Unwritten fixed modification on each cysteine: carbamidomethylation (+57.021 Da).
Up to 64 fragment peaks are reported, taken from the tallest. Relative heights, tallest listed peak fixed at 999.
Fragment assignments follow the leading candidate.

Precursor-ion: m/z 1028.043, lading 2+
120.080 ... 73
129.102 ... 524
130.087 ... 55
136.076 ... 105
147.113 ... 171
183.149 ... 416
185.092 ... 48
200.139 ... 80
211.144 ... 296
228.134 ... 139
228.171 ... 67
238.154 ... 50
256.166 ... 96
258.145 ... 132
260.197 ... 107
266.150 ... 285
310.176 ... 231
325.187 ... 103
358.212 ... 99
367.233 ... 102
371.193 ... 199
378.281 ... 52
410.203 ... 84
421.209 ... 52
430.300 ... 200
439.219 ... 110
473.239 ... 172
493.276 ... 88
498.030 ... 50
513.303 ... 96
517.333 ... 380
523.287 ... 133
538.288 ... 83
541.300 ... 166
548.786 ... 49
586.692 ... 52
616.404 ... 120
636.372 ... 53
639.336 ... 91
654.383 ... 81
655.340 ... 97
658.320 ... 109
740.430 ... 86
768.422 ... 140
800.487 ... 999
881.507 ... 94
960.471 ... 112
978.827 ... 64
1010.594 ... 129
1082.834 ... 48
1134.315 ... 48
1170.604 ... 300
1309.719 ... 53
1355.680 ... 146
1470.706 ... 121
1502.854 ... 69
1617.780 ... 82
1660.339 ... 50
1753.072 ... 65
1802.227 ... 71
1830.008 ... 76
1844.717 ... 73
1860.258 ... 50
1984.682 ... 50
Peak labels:
y1	147.11
y2	310.18
y3	439.22
y4	538.29
y5	639.34
y8	960.47
y10	1170.60
y13	1355.68
y14	1470.71
y15	1617.78
b2	228.17
y1-H2O	129.10
y1-NH3	130.09
y3-H2O	421.21
b2-NH3	211.14
internal PLF	358.21
internal PLFD	473.24
Imm-F	120.08
Imm-Y	136.08
Suggested sequence: VKPLFDGGAPITGYTVEYK - 99%
PTMs: none
Formula: C97H147N21O28
Share of listed intensity explained: 34%
Protein match: Titin (TTN, Q8WZ42)
Location: 27032-27050
Taxon: Homo sapiens

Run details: The sample comes from Homo sapiens. Sample conditions: clinical group: histologically normal; time: adult; material: heart; extract: basic reversed-phase peptide fractionation; method: basic reversed-phase fractionation, LTQ Orbitrap Elite; fraction: 17. Fragmentation type: HCD.